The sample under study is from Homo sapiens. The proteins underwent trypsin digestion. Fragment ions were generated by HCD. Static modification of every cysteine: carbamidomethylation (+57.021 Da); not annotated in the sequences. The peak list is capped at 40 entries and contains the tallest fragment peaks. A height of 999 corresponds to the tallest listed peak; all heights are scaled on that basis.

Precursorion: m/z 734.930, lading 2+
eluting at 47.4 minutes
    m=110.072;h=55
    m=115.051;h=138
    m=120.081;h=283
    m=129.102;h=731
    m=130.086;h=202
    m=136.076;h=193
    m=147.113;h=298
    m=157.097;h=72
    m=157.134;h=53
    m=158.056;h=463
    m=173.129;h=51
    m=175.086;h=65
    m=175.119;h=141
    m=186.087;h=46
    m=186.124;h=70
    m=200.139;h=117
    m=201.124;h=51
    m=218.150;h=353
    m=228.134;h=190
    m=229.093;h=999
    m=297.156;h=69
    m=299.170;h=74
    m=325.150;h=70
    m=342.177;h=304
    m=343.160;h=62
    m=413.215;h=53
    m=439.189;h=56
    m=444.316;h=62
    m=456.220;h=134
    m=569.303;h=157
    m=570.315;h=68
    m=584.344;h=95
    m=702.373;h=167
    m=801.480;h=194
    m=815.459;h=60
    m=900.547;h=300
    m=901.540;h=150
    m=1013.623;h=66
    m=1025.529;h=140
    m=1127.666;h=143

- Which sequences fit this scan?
  (carb)-NALNIVKNDLIAK
Chance of being right: 0.99
Other candidates: none found

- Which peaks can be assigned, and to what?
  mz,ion
129.102,y1-H2O
130.086,y1-NH3
147.113,y1
158.056,b1
200.139,y2-H2O
201.124,y2-NH3
218.150,y2
228.134,internal LN
229.093,b2
299.170,internal ALN
325.150,b3-NH3
342.177,b3
343.160,internal NDL
439.189,b4-NH3
444.316,y4
456.220,b4
569.303,b5
801.480,y7
900.547,y8
1013.623,y9
1025.529,b9
1127.666,y10

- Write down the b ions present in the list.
  b1, b2, b3, b4, b5 and b9.

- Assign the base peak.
  m/z 229.093 = b2; the first 2 residues (NA), charge 1+.

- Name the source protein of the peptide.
  C-Jun-amino-terminal kinase-interacting protein 4 (SPAG9, O60271), residues 425 to 437.

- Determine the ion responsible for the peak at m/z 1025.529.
  m/z 1025.529 is assigned as b9, that is, the first 9 residues (NALNIVKND), charge 1+.